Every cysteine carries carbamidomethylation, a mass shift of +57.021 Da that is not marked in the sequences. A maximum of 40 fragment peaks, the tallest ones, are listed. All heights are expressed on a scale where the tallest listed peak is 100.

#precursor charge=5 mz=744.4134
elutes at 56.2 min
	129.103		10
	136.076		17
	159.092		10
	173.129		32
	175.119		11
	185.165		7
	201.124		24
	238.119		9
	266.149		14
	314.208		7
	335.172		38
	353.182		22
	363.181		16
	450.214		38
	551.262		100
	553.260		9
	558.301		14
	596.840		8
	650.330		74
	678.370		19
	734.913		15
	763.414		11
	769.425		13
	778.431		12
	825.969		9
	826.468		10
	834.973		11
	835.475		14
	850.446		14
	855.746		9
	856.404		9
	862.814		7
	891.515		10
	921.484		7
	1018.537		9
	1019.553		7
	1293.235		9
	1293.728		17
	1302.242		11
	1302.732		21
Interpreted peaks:
136.076,immonium Y
173.129,internal IS-CO
175.119,y1
201.124,internal IS
266.149,internal PPA
314.208,internal ISI
353.182,internal PPAS
363.181,y3
450.214,y4
551.262,y5
558.301,y11²⁺
596.840,b10²⁺
650.330,y6
678.370,b11²⁺
734.913,b12²⁺
763.414,y7
769.425,b13-H2O²⁺
778.431,b13²⁺
825.969,b14-H2O²⁺
826.468,b14-H2O²⁺ M+1
834.973,b14²⁺
835.475,b14²⁺ M+1
850.446,y8
891.515,b15²⁺
921.484,y9
1018.537,y10
1293.235,b22-H2O²⁺
1293.728,b22-NH3²⁺
1302.242,b22²⁺
1302.732,b22²⁺ M+1
Proposed peptides:
1) HKKN(deam)LLEVQTYISILQQIIHTTPPASIVTSGMR [possible, 55%]
2) HKKNLLEVQ(deam)TYISILQQIIHTTPPASIVTSGMR [unlikely, 35%]
The site of the modification is ambiguous.
Protein match: Filensin (BFSP1, Q12934)
Protein positions: 176-208
Taxon: Homo sapiens
Precursor neutral mass: 3717.031 Da

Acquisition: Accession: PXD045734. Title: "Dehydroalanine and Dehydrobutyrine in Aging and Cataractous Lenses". This sample is of Homo sapiens origin. Conditions of this sample: material: lens fiber cells; extract: urea-soluble fraction. Peptides were generated by digestion with trypsin. MS/MS on Q Exactive, fragmentation by HCD.